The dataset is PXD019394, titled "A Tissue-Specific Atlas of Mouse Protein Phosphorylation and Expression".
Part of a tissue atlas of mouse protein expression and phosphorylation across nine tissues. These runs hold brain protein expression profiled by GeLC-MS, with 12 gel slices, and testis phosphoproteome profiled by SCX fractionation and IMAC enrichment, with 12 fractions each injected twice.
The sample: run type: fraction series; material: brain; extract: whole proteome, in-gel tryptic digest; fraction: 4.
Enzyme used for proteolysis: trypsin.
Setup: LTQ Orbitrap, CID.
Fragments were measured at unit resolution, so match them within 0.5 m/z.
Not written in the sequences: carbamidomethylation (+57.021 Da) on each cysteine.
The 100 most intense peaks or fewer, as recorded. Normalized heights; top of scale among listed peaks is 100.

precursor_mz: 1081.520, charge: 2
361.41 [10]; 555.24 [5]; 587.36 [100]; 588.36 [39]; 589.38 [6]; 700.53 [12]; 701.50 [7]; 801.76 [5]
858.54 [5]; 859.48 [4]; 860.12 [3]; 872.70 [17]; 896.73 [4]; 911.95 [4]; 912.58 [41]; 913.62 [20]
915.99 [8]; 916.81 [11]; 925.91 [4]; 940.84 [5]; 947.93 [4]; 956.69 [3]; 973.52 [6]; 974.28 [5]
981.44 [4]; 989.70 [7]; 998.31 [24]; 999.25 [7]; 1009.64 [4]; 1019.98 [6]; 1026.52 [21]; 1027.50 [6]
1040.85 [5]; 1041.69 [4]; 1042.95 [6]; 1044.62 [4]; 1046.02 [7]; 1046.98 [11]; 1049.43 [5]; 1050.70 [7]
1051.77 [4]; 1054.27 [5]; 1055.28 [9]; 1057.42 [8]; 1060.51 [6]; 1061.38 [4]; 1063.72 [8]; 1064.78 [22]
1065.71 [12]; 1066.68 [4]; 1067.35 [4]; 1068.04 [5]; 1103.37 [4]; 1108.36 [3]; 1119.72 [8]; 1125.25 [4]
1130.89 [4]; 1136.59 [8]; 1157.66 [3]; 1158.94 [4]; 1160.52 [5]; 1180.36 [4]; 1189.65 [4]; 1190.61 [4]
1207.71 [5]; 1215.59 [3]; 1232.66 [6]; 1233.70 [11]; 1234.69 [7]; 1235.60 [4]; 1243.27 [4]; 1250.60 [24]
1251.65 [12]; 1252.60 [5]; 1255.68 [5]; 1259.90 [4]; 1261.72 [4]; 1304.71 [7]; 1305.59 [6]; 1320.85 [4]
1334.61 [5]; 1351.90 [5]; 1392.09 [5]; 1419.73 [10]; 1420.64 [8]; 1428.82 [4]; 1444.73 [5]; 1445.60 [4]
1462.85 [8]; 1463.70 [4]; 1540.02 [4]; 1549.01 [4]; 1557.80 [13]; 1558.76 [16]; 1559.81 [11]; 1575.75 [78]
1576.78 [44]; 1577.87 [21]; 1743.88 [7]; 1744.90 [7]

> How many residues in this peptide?
Residues: 18.

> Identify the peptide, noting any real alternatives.
LAFSPNLDDYNPDIPEWR
Estimated probability: 90%

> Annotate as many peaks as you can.
y2 361.41
y4 587.36
y4 isotope 588.36
y5 700.53
y5 isotope 701.50
b8 858.54
y14++ 872.70
y7 912.58
y7 isotope 913.62
y15++ 915.99
b9 973.52
y8 1026.52
y8 isotope 1027.50
b10 1136.59
y9 1189.65
b11-H2O 1232.66
b11-NH3 1233.70
b11-NH3 isotope 1234.69
b11 1250.60
b11 isotope 1251.65
y10 1304.71
y10 isotope 1305.59
y11 1419.73
y11 isotope 1420.64
b13-H2O 1444.73
b13 1462.85
b13 isotope 1463.70
b14-H2O 1557.80
b14-NH3 1558.76
b14-NH3 isotope 1559.81
b14 1575.75
b14 isotope 1576.78
y14 1743.88
y14 isotope 1744.90

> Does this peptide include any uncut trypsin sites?
Zero.

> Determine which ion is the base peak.
m/z 587.36 is assigned as y4, that is, the last 4 residues (PEWR), charge 1+.

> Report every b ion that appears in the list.
b8, b9, b10, b11, b13 and b14.